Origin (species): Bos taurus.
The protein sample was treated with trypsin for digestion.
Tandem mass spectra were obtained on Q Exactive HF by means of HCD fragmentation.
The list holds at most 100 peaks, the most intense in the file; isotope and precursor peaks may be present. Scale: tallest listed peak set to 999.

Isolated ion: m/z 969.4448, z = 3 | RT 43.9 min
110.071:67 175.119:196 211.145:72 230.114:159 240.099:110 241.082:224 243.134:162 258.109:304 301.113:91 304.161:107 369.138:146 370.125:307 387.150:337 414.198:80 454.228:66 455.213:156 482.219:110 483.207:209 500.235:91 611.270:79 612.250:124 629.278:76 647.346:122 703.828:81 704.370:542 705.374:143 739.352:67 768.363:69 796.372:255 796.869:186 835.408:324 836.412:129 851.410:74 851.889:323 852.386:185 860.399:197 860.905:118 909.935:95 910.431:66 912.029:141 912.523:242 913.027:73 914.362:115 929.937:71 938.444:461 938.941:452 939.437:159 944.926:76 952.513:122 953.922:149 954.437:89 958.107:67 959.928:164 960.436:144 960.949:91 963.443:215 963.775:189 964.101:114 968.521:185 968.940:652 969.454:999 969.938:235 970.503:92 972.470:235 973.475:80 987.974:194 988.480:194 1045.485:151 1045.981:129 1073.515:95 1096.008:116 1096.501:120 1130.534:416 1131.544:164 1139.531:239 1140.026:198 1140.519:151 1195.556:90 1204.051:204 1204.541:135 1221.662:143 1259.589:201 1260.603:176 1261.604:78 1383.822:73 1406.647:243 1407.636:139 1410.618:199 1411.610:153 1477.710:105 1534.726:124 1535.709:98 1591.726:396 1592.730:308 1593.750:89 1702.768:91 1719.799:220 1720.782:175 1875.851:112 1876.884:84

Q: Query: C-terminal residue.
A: Arginine (R)

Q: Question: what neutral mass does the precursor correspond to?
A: 2905.313 Da = 3 × (m/z − 1.00728).

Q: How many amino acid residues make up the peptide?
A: Residues: 27.

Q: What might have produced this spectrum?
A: QEELESTDVGVQGGAFEGTHMGPFVER
P(correct): 0.99

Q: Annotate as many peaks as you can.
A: 175.119 [y_1], 304.161 [y_2], 647.346 [y_5], 704.370 [y_6], 835.408 [y_7], 972.470 [y_8], 1073.515 [y_9], 1130.534 [y_10], 1259.589 [y_11], 1406.647 [y_12], 703.828 [y_12++], 1477.710 [y_13], 739.352 [y_13++], 1534.726 [y_14], 1591.726 [y_15], 796.372 [y_15++], 1719.799 [y_16], 860.399 [y_16++], 909.935 [y_17++], 1875.851 [y_18], 938.444 [y_18++], 987.974 [y_19++], 1045.485 [y_20++], 1096.008 [y_21++], 1139.531 [y_22++], 1204.051 [y_23++], 258.109 [b_2], 387.150 [b_3], 500.235 [b_4], 629.278 [b_5], 1702.768 [y_16-NH3], 851.889 [y_16-NH3++], 929.937 [y_18-NH3++], 1195.556 [y_23-NH3++], 240.099 [b_2-H2O], 241.082 [b_2-NH3], 369.138 [b_3-H2O], 370.125 [b_3-NH3], 482.219 [b_4-H2O], 483.207 [b_4-NH3], 611.270 [b_5-H2O], 612.250 [b_5-NH3], 914.362 [b_8-H2O], 230.114 [a_2], 963.443 [precursor-H2O+++], 243.134 [internal-EL], 110.071 [Imm-H], 705.374 [y_6 13C], 796.869 [y_15++ 13C], 836.412 [y_7 13C], 852.386 [y_16-NH3++ 13C], 860.905 [y_16++ 13C], 910.431 [y_17++ 13C], 938.941 [y_18++ 13C], 939.437 [y_18++ 13C2], 963.775 [precursor-H2O+++ 13C], 964.101 [precursor-H2O+++ 13C2], 973.475 [y_8 13C], 988.480 [y_19++ 13C], 1045.981 [y_20++ 13C], 1096.501 [y_21++ 13C], 1131.544 [y_10 13C], 1140.026 [y_22++ 13C], 1140.519 [y_22++ 13C2], 1592.730 [y_15 13C]

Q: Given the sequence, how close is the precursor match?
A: The mass error is -2.2 ppm, as the calculated m/z is 969.4469.

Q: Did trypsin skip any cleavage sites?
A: There are none.

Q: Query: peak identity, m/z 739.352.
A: It is y_13++ at m/z 739.352: the last 13 residues (AFEGTHMGPFVER), charge 2+.